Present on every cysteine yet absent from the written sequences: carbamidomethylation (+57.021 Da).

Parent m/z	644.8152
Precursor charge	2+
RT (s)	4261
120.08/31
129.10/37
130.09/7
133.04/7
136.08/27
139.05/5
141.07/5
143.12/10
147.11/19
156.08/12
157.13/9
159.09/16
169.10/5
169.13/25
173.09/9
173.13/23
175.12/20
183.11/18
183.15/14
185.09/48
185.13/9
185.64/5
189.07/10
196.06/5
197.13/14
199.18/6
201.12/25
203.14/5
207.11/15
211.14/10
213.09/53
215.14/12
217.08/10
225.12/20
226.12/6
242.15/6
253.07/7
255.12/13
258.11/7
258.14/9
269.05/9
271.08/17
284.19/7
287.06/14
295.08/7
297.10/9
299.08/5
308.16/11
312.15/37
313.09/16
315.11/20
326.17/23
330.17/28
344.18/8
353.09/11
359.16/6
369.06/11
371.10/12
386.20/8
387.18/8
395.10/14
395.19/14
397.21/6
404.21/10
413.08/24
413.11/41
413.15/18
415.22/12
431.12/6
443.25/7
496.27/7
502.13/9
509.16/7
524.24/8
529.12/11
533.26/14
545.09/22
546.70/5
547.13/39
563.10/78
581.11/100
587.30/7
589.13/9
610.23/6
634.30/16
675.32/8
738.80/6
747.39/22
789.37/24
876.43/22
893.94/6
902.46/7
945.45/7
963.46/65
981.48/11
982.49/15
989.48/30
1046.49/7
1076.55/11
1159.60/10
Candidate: DPLSEITEQEK, probability 99%
Modifications: none
Error: -2.8 ppm
Share of listed intensity explained: 31%
Bond coverage: 9 of 10
From protein: Phosphatidylinositol 4,5-bisphosphate 3-kinase catalytic subunit alpha isoform (PIK3CA, P42336)
Location: 538-548
Order not fixed by the main ion series: Q9-E10
Peaks accounted for:
147.11  y1
404.21  y3
533.26  y4
634.30  y5
747.39  y6
876.43  y7
963.46  y8
1076.55  y9
587.30  y10(2+)
213.09  b2
326.17  b3
129.10  y1-H2O
130.09  y1-NH3
258.14  y2-H2O
386.20  y3-H2O
387.18  y3-NH3
945.45  y8-H2O
308.16  b3-H2O
395.19  b4-H2O
524.24  b5-H2O
185.09  a2
312.15  int. LSE-H2O
330.17  int. LSE
344.18  int. EIT
359.16  int. TEQ
443.25  int. LSEI

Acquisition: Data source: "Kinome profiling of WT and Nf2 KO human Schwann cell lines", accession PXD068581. Sample source (organism): Homo sapiens. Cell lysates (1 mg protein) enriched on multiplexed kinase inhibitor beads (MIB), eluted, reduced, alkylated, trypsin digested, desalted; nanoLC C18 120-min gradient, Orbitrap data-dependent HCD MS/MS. Sample conditions: strain: hTERT ipn02.3 2lambda Schwann cell line; material: cultured Schwann cells; genotype: NF2 knockout; clone: NF2 knockout clone 3; medium: DMEM with 10% fetal bovine serum; extract: multiplexed kinase inhibitor bead (MIB) enrichment. The protein sample was treated with trypsin for digestion. MS2 spectra: HCD, acquired on Q Exactive HF.